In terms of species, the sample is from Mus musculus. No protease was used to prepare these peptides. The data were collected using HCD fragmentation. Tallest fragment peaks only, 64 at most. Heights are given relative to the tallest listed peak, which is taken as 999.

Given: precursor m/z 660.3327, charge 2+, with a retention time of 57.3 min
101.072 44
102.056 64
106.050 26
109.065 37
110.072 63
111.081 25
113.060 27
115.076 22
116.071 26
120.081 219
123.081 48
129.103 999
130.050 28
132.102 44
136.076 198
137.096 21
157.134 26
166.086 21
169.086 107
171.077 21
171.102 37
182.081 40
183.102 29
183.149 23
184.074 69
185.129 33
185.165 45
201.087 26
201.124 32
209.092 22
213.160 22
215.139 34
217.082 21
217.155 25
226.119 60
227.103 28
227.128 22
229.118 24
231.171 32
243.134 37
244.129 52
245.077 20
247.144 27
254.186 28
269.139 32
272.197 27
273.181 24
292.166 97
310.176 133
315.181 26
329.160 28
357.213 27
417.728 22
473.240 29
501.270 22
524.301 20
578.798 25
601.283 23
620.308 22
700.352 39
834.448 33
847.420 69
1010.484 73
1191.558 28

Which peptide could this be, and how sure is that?
KDIEDVFYKY (0.99)

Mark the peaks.
102.056,immonium E
120.081,immonium F
136.076,immonium Y
182.081,y1
226.119,b2-18
227.103,b2-17
244.129,b2
292.166,y2-18
310.176,y2
357.213,b3
473.240,y3
601.283,b5
620.308,y4
700.352,b6
847.420,b7
1010.484,b8
1191.558,y9

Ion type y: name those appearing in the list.
y1, y2, y3, y4 and y9.

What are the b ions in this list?
b2, b3, b5, b6, b7 and b8.

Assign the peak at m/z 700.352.
That's b6 at m/z 700.352, in other words the first 6 residues (KDIEDV), charge 1+.

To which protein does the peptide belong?
Serine/arginine-rich splicing factor 1 (Srsf1, Q6PDM2), residues 30 to 39.